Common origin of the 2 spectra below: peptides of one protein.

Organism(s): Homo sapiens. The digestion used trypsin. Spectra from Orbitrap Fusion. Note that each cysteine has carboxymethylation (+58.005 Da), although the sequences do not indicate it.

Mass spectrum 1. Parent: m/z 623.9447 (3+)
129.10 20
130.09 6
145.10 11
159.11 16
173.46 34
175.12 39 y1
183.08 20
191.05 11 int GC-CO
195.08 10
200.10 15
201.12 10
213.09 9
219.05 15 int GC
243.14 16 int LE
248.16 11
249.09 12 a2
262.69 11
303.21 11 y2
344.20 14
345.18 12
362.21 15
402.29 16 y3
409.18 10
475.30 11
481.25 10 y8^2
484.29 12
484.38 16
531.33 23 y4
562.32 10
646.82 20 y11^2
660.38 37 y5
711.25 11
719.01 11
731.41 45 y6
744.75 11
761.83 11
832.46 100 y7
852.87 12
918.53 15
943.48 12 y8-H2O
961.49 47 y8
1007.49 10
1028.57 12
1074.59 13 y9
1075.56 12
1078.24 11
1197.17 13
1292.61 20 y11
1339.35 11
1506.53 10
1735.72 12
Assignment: M[Oxidation]EDSVGCLETAEEVKR
Est. probability: 99%

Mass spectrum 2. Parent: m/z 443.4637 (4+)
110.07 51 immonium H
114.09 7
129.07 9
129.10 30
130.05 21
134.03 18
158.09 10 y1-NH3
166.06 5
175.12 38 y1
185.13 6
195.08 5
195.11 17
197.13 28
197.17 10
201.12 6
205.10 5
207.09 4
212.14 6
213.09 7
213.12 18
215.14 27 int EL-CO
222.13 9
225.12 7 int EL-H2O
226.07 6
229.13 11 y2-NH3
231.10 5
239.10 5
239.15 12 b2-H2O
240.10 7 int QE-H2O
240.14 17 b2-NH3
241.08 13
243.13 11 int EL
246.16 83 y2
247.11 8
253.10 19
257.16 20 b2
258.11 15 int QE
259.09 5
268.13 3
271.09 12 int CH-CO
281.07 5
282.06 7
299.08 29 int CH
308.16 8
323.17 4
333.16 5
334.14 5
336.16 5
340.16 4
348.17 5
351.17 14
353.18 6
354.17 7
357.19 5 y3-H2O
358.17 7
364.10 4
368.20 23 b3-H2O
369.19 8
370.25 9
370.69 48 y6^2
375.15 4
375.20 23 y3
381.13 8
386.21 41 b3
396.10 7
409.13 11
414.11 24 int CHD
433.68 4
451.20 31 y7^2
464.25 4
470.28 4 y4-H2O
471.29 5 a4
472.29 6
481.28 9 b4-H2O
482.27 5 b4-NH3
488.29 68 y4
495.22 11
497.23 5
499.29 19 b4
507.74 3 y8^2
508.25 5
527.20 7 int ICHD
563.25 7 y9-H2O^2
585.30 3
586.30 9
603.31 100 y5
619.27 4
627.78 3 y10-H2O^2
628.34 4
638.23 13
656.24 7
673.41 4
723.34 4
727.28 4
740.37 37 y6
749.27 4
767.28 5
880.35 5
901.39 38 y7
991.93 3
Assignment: KQELEEICHDLEAR
Est. probability: 99%

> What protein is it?
Myosin-9 (MYH9, P35579).